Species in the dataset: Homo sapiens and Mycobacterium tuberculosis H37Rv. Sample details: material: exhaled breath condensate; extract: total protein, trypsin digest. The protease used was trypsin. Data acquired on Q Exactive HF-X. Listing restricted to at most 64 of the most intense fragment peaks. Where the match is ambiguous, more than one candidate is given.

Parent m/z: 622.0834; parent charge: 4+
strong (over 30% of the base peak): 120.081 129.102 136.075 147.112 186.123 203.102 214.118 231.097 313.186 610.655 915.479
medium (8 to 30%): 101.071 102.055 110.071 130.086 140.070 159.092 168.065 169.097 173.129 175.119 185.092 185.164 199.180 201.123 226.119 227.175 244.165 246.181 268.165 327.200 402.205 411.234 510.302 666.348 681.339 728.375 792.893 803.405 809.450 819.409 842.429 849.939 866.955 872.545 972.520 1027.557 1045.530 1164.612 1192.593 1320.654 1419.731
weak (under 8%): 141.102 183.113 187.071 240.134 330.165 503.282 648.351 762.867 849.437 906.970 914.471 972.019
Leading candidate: TEVNVLPGAK[Carbamidomethyl]VQFELHYQEVK (likely)
Measured neutral mass: 2484.304 Da
Peaks accounted for: 147.112: y1, 246.181: y2, 503.282: y4, 666.348: y5, 803.405: y6, 402.205: y6++, 1045.530: y8, 1192.593: y9, 1320.654: y10, 1419.731: y11, 866.955: y14++, 915.479: y15++, 610.655: y15+++, 972.019: y16++, 648.351: y16+++, 231.097: b2, 330.165: b3, 129.102: y1-H2O, 130.086: y1-NH3, 906.970: y15-NH3++, 203.102: a2, 186.123: int(VN-CO), 214.118: int(VN), 226.119: int(PGA), 268.165: int(LPG), 313.186: int(VNV), 327.200: int(NVL), 411.234: int(PGAK[Carbamidomethyl]), 510.302: int(PGAK[Carbamidomethyl]V), 101.071: imm. Q, 102.055: imm. E, 110.071: imm. H, 120.081: imm. F, 136.075: imm. Y, 972.520: y16++ 13C